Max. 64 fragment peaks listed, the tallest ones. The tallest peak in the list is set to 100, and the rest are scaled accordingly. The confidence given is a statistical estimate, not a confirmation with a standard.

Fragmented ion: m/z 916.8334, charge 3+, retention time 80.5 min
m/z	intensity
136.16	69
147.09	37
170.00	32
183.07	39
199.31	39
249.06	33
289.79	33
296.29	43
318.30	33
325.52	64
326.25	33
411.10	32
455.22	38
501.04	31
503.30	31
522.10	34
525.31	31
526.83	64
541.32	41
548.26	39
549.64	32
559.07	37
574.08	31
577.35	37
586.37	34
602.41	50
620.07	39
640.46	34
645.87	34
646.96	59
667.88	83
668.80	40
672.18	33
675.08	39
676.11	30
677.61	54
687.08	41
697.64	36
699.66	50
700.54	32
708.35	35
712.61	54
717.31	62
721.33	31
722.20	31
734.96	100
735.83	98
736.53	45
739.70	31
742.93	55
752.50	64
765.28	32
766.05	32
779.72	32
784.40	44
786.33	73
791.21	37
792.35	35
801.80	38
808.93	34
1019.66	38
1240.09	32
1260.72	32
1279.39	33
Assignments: 147.09 -> y1 +K | 522.10 -> y4 +EVM[+15.9949] | 721.33 -> y6 +AQ | 1019.66 -> y10 | 717.31 -> b7 | 699.66 -> b14++ | 734.96 -> b15++ +A | 808.93 -> b16++ +F | 136.16 -> immonium Y
Best hit: KLAYVAAGDLAPINAFIGGLAAQEVM[+15.9949]K selected as M+1
Assignment confidence: about even
Precursor neutral mass: 2747.478 Da (M+1 peak)

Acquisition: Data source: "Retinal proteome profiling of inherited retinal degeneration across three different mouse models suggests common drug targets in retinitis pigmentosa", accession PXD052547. organism=Mus musculus. Conditions of this sample: material: retina; genotype: RhoP23H/WT heterozygous; health: retinitis pigmentosa model (autosomal dominant). Digestion of the proteins employed trypsin. Setup: Orbitrap Fusion Lumos, HCD. Fragment masses are of low resolution, good to about 0.5 m/z.